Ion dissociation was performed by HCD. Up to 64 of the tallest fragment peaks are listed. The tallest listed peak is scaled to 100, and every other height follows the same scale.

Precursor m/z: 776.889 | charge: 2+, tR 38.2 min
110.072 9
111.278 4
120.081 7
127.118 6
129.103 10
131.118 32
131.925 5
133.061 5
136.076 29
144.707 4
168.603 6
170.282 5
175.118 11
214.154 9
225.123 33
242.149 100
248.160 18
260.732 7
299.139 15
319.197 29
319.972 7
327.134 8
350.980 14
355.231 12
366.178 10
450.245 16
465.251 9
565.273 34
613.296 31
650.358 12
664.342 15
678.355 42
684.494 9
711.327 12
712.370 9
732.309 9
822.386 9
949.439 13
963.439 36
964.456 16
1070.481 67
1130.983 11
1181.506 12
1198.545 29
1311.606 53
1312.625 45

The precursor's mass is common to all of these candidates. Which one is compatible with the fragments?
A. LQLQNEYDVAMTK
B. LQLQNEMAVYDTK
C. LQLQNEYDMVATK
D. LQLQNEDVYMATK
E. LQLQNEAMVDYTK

D
Looking at matched b and y ions, we get 8 for A, 6 for B, 8 for C, 10 for D and 6 for E.

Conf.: 0.99
Annotation: b2 = 242.15; y9 = 1070.48; y11 = 1311.61; b2-NH3 = 225.12; y5 = 613.30; y10 = 1198.55; y3 = 319.20; immonium Y = 136.08; y2 = 248.16; y4 = 450.25; y10-NH3 = 1181.51; y12-H2O++ = 711.33; b3 = 355.23; y1-H2O = 129.10; y6 = 712.37; a2 = 214.15